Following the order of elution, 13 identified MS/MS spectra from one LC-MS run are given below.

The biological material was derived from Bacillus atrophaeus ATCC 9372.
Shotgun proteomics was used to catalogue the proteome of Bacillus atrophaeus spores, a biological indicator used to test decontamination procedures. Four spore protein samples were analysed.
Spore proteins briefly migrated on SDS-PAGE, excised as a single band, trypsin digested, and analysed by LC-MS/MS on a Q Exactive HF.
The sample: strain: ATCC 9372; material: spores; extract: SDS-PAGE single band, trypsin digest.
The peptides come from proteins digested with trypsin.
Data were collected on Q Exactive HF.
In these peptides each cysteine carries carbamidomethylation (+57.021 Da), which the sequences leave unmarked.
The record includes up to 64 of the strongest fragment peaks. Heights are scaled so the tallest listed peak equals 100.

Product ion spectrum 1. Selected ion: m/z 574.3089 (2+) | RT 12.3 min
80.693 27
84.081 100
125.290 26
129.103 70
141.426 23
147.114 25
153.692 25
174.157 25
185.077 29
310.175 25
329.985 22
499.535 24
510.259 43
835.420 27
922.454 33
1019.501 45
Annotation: 147.114 (y(1)); 310.175 (y(2)); 835.420 (y(7)); 922.454 (y(8)); 1019.501 (y(9)); 510.259 (y(9)²⁺); 129.103 (y(1)-H2O); 84.081 (imm. K-NH3)
Assignment: KPSVTSHTYK
Confidence in the match: 99%

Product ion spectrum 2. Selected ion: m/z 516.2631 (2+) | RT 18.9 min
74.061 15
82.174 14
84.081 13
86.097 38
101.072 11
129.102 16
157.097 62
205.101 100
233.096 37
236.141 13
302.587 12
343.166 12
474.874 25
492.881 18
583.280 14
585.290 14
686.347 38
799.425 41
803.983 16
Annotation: 585.290 (y(5)); 686.347 (y(6)); 799.425 (y(7)); 233.096 (b(2)); 129.102 (y(1)-H2O); 74.061 (a(1)); 205.101 (a(2)); 84.081 (imm. K-NH3); 86.097 (imm. L/I)
Assignment: TMITAEHTK
Confidence in the match: 90%

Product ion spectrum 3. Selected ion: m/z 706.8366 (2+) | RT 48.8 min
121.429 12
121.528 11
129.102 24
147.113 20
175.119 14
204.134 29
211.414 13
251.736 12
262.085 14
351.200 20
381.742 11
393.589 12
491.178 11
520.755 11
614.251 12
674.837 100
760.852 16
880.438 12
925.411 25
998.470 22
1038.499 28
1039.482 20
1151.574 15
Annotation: 147.113 (y(1)); 204.134 (y(2)); 351.200 (y(3)); 925.411 (y(7)); 1038.499 (y(8)); 1151.574 (y(9)); 262.085 (b(3)); 129.102 (y(1)-H2O); 998.470 (b(9)-CH4SO); 674.837 (precursor-CH4SO²⁺)
Assignment: GGM[Oxidation]ILCREEFGK
Confidence in the match: 99%

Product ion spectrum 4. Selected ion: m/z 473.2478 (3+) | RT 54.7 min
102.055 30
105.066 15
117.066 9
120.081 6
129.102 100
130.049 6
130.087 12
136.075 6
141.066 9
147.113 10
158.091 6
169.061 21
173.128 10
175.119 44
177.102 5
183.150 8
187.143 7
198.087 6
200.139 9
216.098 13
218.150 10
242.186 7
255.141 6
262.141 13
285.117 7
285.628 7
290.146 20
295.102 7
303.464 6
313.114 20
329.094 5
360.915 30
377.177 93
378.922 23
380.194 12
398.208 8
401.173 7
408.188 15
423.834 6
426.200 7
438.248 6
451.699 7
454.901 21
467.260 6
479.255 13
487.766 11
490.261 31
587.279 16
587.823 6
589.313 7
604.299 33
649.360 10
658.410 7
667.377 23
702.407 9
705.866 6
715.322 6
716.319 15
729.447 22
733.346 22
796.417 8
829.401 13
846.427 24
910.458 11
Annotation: 175.119 (y(1)); 290.146 (y(2)); 377.177 (y(3)); 490.261 (y(4)); 604.299 (y(5)); 733.346 (y(6)); 846.427 (y(7)); 487.766 (y(8)²⁺); 587.823 (y(10)²⁺); 158.091 (y(1)-NH3); 587.279 (y(5)-NH3); 716.319 (y(6)-NH3); 829.401 (y(7)-NH3); 479.255 (y(8)-NH3²⁺); 169.061 (b(2)-H2O); 313.114 (b(4)-H2O); 426.200 (b(5)-H2O); 667.377 (b(7)-H2O); 796.417 (b(8)-H2O); 910.458 (b(9)-H2O); 102.055 (a(1)); 216.098 (a(3)); 242.186 (int(LK))
Assignment: EGGSLKLENLSDR
Confidence in the match: 99%

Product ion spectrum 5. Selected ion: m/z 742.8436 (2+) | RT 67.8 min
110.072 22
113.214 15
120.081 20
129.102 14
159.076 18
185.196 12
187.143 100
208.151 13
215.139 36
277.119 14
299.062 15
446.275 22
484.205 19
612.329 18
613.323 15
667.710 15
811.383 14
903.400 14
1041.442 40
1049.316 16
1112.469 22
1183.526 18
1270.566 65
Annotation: 446.275 (y(4)); 811.383 (y(7)); 1041.442 (y(9)); 1112.469 (y(10)); 1183.526 (y(11)); 1270.566 (y(12)); 215.139 (b(2)); 187.143 (a(2)); 159.076 (int(SA))
Assignment: TISAADDSYDALSR
Confidence in the match: 90%

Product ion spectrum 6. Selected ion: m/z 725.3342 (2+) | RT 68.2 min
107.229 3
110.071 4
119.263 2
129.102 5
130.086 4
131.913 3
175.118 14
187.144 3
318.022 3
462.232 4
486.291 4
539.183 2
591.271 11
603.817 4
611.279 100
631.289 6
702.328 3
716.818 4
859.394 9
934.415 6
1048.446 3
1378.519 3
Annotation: 175.118 (y(1)); 462.232 (y(4)); 591.271 (y(5)); 934.415 (y(8)); 611.279 (y(10)²⁺); 631.289 (b(5)); 859.394 (b(7)); 716.818 (precursor-NH3²⁺)
Assignment: IDMRDIDEATDR
Confidence in the match: 99%

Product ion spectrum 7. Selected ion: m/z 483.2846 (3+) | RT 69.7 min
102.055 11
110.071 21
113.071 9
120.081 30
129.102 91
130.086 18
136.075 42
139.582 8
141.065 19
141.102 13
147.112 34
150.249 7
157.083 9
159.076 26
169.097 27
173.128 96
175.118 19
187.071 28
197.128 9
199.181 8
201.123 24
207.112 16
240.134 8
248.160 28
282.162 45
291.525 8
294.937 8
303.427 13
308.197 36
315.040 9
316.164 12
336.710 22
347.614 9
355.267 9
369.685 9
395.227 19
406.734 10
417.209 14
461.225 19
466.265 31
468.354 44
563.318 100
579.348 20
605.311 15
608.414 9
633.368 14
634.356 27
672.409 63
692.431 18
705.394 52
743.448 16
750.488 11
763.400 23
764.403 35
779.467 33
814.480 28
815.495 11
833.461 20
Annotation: 147.112 (y(1)); 248.160 (y(2)); 395.227 (y(3)); 466.265 (y(4)); 563.318 (y(5)); 282.162 (y(5)²⁺); 634.356 (y(6)); 705.394 (y(7)); 355.267 (b(3)); 468.354 (b(4)); 308.197 (b(5)²⁺); 672.409 (b(6)); 336.710 (b(6)²⁺); 743.448 (b(7)); 814.480 (b(8)); 129.102 (y(1)-H2O); 130.086 (y(1)-NH3); 608.414 (b(6)-CH4SO); 750.488 (b(8)-CH4SO); 141.102 (int(AP-CO)); 169.097 (int(AP)); 240.134 (int(AAP)); 316.164 (int(PAF)); 417.209 (int(PAFT)); 120.081 (imm. F)
Assignment: KLILM[Oxidation]GAAAPAFTK
Confidence in the match: 99%

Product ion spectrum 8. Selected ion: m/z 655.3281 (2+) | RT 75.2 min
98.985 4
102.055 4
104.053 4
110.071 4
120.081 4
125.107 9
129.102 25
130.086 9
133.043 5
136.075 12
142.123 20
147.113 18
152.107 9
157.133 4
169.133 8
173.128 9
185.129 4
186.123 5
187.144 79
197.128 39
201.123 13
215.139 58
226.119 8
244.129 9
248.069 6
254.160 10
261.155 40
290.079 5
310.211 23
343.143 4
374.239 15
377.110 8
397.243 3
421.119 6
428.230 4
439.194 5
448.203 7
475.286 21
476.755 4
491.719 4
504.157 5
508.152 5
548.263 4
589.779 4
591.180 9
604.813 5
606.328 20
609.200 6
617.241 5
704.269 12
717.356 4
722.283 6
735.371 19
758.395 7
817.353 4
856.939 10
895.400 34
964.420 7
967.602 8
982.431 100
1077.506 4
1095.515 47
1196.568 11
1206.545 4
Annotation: 147.113 (y(1)); 261.155 (y(2)); 374.239 (y(3)); 475.286 (y(4)); 606.328 (y(5)); 735.371 (y(6)); 895.400 (y(7)); 448.203 (y(7)²⁺); 982.431 (y(8)); 491.719 (y(8)²⁺); 1095.515 (y(9)); 548.263 (y(9)²⁺); 1196.568 (y(10)); 215.139 (b(2)); 129.102 (y(1)-H2O); 130.086 (y(1)-NH3); 244.129 (y(2)-NH3); 717.356 (y(6)-H2O); 439.194 (y(7)-H2O²⁺); 964.420 (y(8)-H2O); 1077.506 (y(9)-H2O); 589.779 (y(10)-H2O²⁺); 197.128 (b(2)-H2O); 310.211 (b(3)-H2O); 397.243 (b(4)-H2O); 817.353 (b(7)-H2O); 187.144 (a(2)); 173.128 (int(LS-CO)); 201.123 (int(LS)); 248.069 (int(SC)); 290.079 (int(CE)); 377.110 (int(SCE)); 421.119 (int(CEM)); 508.152 (int(SCEM)); 102.055 (imm. E); 104.053 (imm. M); 133.043 (imm. C(cam))
Assignment: LTLSCEMTINK
Confidence in the match: 99%

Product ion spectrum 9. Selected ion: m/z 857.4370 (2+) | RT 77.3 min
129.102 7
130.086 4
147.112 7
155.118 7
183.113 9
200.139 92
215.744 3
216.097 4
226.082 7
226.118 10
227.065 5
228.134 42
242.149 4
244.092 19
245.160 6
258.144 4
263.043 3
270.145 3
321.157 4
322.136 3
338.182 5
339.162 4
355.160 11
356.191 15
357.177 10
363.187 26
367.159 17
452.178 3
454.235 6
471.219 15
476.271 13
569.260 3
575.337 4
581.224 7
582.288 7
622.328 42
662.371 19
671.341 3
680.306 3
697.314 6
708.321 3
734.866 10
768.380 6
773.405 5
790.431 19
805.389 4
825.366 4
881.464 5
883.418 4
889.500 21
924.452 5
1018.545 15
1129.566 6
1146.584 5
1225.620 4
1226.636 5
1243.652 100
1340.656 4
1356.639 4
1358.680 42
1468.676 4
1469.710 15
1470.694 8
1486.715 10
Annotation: 147.112 (y(1)); 363.187 (y(3)); 476.271 (y(4)); 575.337 (y(5)); 662.371 (y(6)); 790.431 (y(7)); 889.500 (y(8)); 1018.545 (y(9)); 1146.584 (y(10)); 1243.652 (y(11)); 622.328 (y(11)²⁺); 1358.680 (y(12)); 1486.715 (y(13)); 228.134 (b(2)); 356.191 (b(3)); 471.219 (b(4)); 825.366 (b(7)); 924.452 (b(8)); 129.102 (y(1)-H2O); 130.086 (y(1)-NH3); 258.144 (y(2)-H2O); 773.405 (y(7)-NH3); 1129.566 (y(10)-NH3); 1226.636 (y(11)-NH3); 1340.656 (y(12)-H2O); 1469.710 (y(13)-NH3); 734.866 (y(13)-H2O²⁺); 338.182 (b(3)-H2O); 339.162 (b(3)-NH3); 200.139 (a(2)); 216.097 (int(QS)); 226.118 (int(PQ)); 242.149 (int(IQ)); 244.092 (int(QD)); 355.160 (int(PQE)); 357.177 (int(IQD)); 582.288 (int(PQEVQ))
Assignment: NIQDPQEVQSVISEK
Confidence in the match: 99%

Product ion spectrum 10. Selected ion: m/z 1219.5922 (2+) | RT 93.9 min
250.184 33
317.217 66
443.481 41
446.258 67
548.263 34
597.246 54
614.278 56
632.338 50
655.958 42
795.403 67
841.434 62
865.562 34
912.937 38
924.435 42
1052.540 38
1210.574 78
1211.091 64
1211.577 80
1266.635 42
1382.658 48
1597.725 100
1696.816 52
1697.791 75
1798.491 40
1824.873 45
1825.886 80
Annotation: 317.217 (y(3)); 446.258 (y(4)); 632.338 (y(5)); 795.403 (y(6)); 924.435 (y(7)); 1052.540 (y(8)); 1266.635 (y(10)); 1597.725 (y(13)); 1696.816 (y(14)); 1824.873 (y(15)); 912.937 (y(15)²⁺); 614.278 (b(6)); 841.434 (b(8)); 597.246 (b(6)-NH3); 1210.574 (precursor-H2O²⁺); 1211.091 (precursor-NH3²⁺); 1825.886 (y(15) isotope)
Assignment: AAEDNIKVTDDDVKEYWEGLK
Confidence in the match: 99%

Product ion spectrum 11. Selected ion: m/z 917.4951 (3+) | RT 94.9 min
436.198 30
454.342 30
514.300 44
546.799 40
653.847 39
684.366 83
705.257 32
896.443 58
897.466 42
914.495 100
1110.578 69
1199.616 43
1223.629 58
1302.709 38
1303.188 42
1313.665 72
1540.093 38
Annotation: 914.495 (y(8)); 514.300 (y(9)²⁺); 1199.616 (y(11)); 1313.665 (y(12)); 684.366 (b(6)); 896.443 (b(8)); 1110.578 (b(10)); 1302.709 (b(24)²⁺); 897.466 (y(8)-NH3); 653.847 (b(12)-H2O²⁺)
Assignment: LRDEVAPDTLLTINGDIPDRQTGLK
Confidence in the match: 90%

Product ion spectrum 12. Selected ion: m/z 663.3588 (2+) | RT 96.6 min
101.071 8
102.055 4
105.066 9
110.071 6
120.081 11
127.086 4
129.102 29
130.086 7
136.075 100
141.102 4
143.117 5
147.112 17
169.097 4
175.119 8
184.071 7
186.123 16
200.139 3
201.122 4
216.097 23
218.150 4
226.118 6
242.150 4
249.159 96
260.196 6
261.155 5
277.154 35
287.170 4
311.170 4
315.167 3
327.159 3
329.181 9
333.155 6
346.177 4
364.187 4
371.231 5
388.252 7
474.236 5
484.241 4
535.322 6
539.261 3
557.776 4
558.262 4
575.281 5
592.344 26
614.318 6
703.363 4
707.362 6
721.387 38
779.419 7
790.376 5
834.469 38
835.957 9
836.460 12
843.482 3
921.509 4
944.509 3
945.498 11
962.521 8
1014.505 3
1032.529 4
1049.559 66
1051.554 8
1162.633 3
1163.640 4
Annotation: 147.112 (y(1)); 260.196 (y(2)); 388.252 (y(3)); 535.322 (y(4)); 592.344 (y(5)); 721.387 (y(6)); 834.469 (y(7)); 962.521 (y(8)); 1049.559 (y(9)); 1162.633 (y(10)); 277.154 (b(2)); 364.187 (b(3)); 129.102 (y(1)-H2O); 130.086 (y(1)-NH3); 371.231 (y(3)-NH3); 944.509 (y(8)-H2O); 945.498 (y(8)-NH3); 1032.529 (y(9)-NH3); 346.177 (b(3)-H2O); 474.236 (b(4)-H2O); 249.159 (a(2)); 201.122 (int(LS)); 216.097 (int(SQ)); 242.150 (int(QI)); 311.170 (int(LSQ-H2O)); 329.181 (int(LSQ)); 333.155 (int(GFQ)); 101.071 (imm. Q); 102.055 (imm. E); 120.081 (imm. F); 136.075 (imm. Y); 1163.640 (y(10) isotope)
Assignment: YLSQIEGFQLK
Confidence in the match: 99%

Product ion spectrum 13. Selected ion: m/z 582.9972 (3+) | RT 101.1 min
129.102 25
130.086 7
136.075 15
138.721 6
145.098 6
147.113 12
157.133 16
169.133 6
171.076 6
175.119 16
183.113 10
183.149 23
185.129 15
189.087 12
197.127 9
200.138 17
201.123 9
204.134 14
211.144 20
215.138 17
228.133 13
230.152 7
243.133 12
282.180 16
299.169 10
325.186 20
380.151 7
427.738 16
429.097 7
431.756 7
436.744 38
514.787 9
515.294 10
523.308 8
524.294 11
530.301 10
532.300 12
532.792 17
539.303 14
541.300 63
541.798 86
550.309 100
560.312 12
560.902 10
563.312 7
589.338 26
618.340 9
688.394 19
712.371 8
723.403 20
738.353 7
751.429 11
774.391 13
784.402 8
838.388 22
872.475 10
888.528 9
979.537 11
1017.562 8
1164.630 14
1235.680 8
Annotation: 175.119 (y(1)); 589.338 (y(6)); 888.528 (y(9)); 1017.562 (y(10)); 1164.630 (y(11)); 1235.680 (y(12)); 618.340 (y(12)²⁺); 723.403 (y(14)²⁺); 189.087 (b(2)); 515.294 (y(5)-NH3); 171.076 (b(2)-H2O)
Assignment: TSLPLAFETVVGAGTKR
Confidence in the match: 90%